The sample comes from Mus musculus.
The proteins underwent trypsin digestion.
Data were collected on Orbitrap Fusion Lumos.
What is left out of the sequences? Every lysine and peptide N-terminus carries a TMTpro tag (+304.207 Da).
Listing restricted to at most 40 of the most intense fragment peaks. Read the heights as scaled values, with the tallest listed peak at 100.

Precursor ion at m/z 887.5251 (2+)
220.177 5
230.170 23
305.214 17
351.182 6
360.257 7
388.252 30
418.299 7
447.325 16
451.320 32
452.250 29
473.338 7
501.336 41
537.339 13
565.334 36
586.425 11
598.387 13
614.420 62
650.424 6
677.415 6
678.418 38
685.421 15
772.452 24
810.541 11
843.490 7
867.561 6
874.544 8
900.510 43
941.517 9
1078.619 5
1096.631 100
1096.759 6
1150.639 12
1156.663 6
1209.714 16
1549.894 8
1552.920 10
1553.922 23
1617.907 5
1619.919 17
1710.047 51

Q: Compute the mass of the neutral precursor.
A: M = (m/z − 1.00728) × 2 = 1773.036 Da.

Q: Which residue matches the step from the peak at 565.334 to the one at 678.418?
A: It works out to 113.084, which fits leucine or isoleucine (L/I) (residue mass 113.084).

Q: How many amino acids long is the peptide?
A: 11 residues.

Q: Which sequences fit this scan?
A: M[Oxidation]ILPVGASSFK
Estimated confidence: near certain

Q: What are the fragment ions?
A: whole tag = 305.214, y1 = 451.320, b1 = 452.250, b2-CH4SO = 501.336, a2 = 537.339, b2 = 565.334, y2 = 598.387, b3-CH4SO = 614.420, a3 = 650.424, b3 = 678.418, y3 = 685.421, y4 = 772.452, b5-CH4SO = 810.541, y5 = 843.490, b6-CH4SO = 867.561, b5 = 874.544, y6 = 900.510, y8-H2O = 1078.619, y8 = 1096.631, y9 = 1209.714

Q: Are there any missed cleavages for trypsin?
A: No, none.

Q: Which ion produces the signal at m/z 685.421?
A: The ion observed at m/z 685.421 is y3. It represents the last 3 residues (SFK), charge 1+.